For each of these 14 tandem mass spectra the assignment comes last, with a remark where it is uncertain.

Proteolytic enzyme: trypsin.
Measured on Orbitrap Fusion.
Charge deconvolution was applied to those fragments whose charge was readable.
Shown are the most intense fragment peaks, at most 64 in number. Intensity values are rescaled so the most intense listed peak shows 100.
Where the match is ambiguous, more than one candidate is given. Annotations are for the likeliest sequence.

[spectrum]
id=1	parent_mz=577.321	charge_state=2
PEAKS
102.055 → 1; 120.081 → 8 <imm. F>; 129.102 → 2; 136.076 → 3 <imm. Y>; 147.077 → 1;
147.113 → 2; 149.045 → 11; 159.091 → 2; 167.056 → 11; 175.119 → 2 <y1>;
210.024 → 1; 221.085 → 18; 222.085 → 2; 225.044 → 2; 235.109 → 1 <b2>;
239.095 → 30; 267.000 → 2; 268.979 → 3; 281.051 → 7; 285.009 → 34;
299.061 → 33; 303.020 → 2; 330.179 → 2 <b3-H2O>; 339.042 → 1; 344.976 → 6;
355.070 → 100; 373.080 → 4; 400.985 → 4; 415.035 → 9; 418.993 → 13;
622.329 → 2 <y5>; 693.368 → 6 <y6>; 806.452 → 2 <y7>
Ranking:
- FSLLAYGNLR, highly likely, 90%
Formula: C54H84N14O14; Neutral mass: 1152.627 Da

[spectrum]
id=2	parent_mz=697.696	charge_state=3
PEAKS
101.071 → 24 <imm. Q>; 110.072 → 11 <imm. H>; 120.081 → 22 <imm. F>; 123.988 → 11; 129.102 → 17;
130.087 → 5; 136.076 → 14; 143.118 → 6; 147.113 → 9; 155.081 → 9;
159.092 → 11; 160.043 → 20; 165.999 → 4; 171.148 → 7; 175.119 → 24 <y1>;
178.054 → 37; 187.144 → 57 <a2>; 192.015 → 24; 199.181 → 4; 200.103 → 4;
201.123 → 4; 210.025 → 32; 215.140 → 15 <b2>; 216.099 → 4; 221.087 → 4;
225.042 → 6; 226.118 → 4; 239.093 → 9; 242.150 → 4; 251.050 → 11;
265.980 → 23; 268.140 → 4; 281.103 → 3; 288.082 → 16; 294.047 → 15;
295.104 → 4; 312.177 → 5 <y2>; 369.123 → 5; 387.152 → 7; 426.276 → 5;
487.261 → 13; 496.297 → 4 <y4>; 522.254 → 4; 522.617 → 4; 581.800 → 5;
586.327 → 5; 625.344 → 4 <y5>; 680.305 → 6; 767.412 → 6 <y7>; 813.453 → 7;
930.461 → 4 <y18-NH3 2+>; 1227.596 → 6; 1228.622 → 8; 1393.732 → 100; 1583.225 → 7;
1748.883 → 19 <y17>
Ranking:
- TLQAVVDHGGFAQAAEALHR, highly likely, 90%
Formula: C91H143N29O28; Neutral mass: 2090.066 Da

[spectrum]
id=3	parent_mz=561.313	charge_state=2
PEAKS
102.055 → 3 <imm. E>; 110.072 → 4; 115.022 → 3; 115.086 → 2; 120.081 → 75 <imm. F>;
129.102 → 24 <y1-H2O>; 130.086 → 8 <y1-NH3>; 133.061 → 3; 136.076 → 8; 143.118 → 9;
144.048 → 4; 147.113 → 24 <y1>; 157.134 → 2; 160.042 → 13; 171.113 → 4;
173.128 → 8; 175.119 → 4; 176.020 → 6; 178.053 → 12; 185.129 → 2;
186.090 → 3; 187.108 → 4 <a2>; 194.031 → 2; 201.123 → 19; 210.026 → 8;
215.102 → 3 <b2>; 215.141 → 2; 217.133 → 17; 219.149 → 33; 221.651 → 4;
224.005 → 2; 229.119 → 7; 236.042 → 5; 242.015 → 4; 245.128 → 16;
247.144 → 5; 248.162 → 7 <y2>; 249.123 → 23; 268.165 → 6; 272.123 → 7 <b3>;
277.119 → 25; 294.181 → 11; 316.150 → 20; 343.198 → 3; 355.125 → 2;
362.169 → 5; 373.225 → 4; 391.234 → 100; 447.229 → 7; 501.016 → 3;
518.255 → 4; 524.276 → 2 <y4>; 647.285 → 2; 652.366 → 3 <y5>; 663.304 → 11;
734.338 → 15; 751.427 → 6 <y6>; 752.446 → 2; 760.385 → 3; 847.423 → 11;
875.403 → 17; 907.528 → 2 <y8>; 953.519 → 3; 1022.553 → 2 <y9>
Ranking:
- VDGVVKFETK, almost certain, 99%
Formula: C51H84N12O16; Neutral mass: 1120.611 Da

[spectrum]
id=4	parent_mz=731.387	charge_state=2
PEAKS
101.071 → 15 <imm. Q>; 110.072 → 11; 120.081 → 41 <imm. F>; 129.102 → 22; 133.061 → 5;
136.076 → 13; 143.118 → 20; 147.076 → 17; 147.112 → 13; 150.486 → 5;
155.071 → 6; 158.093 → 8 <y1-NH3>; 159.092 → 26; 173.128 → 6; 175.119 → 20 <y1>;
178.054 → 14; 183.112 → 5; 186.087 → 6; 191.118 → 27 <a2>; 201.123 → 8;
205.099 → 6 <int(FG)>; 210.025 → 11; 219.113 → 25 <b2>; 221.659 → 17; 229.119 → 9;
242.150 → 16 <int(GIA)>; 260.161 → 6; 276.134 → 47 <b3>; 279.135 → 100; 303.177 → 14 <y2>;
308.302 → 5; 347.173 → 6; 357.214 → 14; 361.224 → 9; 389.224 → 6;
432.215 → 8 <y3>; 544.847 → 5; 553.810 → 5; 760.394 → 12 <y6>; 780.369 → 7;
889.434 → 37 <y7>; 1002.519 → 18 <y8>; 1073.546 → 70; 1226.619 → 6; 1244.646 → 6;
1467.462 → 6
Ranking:
- AFGIALENTIEQR, almost certain, 99%
Formula: C64H104N18O21; Neutral mass: 1460.759 Da

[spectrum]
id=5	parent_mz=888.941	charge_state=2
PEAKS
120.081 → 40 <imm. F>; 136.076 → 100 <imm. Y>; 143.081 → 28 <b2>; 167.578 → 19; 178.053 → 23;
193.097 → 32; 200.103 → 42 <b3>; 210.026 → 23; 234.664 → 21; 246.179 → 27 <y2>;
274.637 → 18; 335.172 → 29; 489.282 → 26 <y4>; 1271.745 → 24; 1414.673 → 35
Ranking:
- AAGYTFTNYWIGWVK, highly likely, 90%
Formula: C88H117N19O21; Neutral mass: 1775.867 Da

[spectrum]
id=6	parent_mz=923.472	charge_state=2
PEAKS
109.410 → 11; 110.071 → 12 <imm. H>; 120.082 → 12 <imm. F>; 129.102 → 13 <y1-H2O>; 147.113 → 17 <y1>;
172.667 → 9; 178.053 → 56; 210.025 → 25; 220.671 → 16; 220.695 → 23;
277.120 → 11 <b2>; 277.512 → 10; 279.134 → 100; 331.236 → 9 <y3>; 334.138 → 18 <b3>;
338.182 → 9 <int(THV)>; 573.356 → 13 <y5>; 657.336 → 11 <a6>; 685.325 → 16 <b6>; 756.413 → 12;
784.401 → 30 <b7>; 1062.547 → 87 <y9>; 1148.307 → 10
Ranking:
- FEGITHVPYNDLEALK, highly likely, 90%
Formula: C85H128N20O26; Neutral mass: 1844.929 Da

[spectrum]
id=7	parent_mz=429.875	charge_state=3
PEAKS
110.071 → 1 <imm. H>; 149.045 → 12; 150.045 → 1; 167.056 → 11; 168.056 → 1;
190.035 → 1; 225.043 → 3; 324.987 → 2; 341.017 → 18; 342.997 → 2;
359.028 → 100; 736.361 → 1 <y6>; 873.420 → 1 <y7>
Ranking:
- VEWHFEDGLR, about even, 60%
Neutral mass: 1286.603 Da

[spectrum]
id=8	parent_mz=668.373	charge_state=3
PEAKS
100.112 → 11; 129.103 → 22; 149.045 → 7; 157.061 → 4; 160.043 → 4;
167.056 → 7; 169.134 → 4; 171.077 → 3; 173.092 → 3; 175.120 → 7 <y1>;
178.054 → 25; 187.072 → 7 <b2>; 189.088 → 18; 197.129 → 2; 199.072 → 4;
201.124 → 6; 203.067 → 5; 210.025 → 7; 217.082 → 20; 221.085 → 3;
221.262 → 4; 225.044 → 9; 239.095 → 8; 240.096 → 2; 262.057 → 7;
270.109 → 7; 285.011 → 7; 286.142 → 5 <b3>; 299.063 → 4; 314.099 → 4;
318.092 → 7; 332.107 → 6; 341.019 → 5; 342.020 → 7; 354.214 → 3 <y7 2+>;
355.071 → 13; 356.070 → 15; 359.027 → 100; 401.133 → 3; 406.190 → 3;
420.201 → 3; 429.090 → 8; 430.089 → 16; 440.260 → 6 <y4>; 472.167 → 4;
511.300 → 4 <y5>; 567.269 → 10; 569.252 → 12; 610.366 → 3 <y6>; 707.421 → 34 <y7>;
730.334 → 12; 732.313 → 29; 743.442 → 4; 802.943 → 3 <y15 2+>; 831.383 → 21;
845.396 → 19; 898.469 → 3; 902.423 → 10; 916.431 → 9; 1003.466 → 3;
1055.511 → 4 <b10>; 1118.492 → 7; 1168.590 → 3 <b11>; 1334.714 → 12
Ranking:
- GEVIGGRQEELKPVAPAPR, highly likely, 90%
Formula: C87H147N27O27; Neutral mass: 2002.097 Da

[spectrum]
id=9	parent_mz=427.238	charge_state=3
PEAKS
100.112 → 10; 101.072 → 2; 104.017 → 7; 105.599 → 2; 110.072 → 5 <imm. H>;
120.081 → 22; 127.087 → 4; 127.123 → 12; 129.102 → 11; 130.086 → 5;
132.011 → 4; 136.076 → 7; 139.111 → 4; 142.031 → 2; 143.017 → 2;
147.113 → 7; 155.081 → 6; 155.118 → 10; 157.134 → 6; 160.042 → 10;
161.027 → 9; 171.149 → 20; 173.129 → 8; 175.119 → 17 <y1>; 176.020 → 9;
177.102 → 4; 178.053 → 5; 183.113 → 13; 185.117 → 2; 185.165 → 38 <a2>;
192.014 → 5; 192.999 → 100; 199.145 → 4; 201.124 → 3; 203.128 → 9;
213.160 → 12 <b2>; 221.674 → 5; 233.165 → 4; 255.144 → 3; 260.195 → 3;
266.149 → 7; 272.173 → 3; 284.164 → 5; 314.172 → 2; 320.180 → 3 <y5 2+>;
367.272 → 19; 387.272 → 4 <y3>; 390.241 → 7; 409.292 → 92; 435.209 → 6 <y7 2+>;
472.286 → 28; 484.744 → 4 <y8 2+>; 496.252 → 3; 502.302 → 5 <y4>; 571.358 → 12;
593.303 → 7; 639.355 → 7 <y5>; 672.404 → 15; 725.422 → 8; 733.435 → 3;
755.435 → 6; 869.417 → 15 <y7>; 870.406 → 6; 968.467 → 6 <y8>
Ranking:
- VLVVDDHDLVR, almost certain, 99%
Formula: C56H94N16O18; Neutral mass: 1278.692 Da

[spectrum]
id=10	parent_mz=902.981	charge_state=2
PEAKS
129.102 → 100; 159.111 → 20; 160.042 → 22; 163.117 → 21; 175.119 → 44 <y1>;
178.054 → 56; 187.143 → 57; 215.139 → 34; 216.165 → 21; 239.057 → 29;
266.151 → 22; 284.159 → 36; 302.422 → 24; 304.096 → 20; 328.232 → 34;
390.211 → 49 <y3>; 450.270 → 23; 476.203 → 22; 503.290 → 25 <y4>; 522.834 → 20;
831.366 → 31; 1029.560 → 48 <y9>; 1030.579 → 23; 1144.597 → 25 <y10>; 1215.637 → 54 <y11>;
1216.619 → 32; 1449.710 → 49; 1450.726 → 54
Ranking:
- KAGVSFADQGEVLINTR, highly likely, 90%
Formula: C78H129N23O26; Neutral mass: 1803.947 Da

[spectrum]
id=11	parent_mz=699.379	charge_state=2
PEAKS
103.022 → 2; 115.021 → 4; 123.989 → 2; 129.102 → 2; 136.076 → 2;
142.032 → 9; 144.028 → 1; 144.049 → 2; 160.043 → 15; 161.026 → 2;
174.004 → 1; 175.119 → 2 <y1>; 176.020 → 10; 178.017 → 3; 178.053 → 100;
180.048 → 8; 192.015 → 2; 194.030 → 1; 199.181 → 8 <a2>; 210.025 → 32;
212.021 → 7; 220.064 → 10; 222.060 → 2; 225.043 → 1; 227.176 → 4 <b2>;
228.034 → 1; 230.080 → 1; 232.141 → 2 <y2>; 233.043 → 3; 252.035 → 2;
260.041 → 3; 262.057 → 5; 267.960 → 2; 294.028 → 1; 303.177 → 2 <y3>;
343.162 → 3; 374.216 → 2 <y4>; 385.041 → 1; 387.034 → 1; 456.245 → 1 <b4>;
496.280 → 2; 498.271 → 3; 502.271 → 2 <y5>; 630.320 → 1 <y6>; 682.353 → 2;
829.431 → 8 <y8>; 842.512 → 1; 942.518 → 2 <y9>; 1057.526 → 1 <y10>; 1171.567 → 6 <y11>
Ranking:
- ILNDLQAQQAAGR, highly likely, 90%
Formula: C58H100N20O20; Neutral mass: 1396.743 Da

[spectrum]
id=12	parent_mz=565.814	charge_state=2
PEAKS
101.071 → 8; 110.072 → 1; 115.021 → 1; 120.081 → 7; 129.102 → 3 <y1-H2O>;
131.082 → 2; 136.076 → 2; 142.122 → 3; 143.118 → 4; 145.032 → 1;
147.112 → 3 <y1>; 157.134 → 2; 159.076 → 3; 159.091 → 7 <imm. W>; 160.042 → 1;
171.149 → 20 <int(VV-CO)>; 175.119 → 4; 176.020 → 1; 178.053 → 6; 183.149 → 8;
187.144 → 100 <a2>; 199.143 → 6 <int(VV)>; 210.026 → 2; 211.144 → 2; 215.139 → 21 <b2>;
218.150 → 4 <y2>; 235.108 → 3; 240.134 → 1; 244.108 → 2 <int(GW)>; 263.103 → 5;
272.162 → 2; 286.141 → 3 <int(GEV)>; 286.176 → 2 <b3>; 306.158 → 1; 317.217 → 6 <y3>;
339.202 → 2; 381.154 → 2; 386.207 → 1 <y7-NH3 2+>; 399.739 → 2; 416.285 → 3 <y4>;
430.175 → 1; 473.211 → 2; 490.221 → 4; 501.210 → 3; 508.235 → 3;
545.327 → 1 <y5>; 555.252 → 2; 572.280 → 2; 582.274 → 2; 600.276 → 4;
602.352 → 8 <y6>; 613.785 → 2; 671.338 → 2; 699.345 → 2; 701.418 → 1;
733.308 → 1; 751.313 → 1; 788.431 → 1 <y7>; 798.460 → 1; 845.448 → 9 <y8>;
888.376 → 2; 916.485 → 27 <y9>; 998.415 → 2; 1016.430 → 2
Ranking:
- TIAGWGEVVAK, almost certain, 99%
Formula: C52H83N13O15; Neutral mass: 1129.613 Da

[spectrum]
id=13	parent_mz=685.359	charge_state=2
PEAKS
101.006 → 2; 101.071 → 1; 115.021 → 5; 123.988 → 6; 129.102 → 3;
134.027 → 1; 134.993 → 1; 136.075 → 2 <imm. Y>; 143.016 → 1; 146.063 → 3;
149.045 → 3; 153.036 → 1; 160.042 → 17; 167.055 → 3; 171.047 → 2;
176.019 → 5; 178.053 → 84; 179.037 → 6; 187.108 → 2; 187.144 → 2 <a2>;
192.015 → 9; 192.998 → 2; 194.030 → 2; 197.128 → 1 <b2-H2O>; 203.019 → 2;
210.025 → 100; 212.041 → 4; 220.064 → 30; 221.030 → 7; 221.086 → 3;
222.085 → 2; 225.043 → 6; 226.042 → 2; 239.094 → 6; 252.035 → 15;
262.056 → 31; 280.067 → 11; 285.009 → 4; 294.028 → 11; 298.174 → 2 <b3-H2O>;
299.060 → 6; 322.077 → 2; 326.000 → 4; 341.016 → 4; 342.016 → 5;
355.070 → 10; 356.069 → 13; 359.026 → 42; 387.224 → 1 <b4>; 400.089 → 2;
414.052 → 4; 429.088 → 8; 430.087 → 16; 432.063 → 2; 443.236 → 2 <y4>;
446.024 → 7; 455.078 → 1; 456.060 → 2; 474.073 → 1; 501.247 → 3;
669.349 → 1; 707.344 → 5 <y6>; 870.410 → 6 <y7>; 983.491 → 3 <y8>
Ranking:
- LTTALYYTPNGR, highly likely, 90%
Formula: C62H96N16O19; Neutral mass: 1368.703 Da

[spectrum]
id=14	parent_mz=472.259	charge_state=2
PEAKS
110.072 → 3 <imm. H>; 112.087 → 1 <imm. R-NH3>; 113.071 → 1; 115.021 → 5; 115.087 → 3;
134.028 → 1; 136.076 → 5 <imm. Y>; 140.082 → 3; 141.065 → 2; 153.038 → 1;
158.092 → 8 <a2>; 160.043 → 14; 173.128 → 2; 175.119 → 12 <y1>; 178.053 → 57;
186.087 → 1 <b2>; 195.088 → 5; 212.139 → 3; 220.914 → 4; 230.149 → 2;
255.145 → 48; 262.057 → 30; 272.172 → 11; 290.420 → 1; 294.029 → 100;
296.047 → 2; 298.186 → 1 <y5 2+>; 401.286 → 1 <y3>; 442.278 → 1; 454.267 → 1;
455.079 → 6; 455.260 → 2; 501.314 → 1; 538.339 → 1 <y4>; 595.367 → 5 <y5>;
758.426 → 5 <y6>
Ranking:
- NAYGHIIR, highly likely, 90%
Formula: C42H66N14O11; Neutral mass: 942.503 Da